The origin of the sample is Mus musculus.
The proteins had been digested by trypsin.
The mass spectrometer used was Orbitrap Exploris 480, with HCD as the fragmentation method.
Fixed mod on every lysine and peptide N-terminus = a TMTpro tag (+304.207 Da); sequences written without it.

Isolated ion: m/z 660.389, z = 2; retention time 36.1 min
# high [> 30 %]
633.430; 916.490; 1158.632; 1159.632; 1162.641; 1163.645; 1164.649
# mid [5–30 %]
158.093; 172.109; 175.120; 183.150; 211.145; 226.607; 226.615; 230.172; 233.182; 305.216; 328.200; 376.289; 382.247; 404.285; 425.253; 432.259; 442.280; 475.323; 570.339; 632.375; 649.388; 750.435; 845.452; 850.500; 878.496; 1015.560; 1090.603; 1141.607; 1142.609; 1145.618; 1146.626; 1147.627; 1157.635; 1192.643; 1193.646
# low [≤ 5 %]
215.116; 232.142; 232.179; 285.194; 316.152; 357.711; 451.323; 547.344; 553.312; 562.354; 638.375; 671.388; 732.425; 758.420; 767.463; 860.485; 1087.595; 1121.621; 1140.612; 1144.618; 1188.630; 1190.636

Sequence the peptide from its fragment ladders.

The precursor ion at m/z 660.389 carries charge 2+, so its neutral mass is 1318.763 Da.

Stepping through the y ions from the C-terminus, beginning from water plus a proton (19.018):
y1 175.120: +156.102 = R
y2 232.142: +57.022 = G
y4 442.280: +210.138 = maybe L/I + P; order not shown
y5 570.339: +128.059 = Q
y6 671.388: +101.049 = T
y7 758.420: +87.032 = S
y8 845.452: +87.032 = S
y9 916.490: +71.038 = A
Going from the last y ion to the whole peptide (MH+): 403.28 = V with the terminal +304.21

b series from the N-terminal end, starting value H+ (1.007):
b1 404.285: +403.278 = V with the terminal +304.21
b2 475.323: +71.038 = A
b3 562.354: +87.031 = S
b4 649.388: +87.034 = S
b5 750.435: +101.047 = T
b6 878.496: +128.061 = Q

That gives VASSTQ[210.138]GR; these steps do not settle the rest.

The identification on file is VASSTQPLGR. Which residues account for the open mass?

Gap 210.138 -> PL (210.137)
Peptide mass: 1318.753 Da (calculated).

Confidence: near certain
Peak annotations:
y1-NH3	158.093
y1	175.120
y2-NH3	215.116
y2	232.142
whole tag	305.216
y3-NH3	328.200
a1	376.289
b1	404.285
y4-NH3	425.253
y4	442.280
b2	475.323
y5-NH3	553.312
b3	562.354
y5	570.339
b4	649.388
y6	671.388
b5-H2O	732.425
b5	750.435
y7	758.420
y8	845.452
a6	850.500
b6-H2O	860.485
b6	878.496
y9	916.490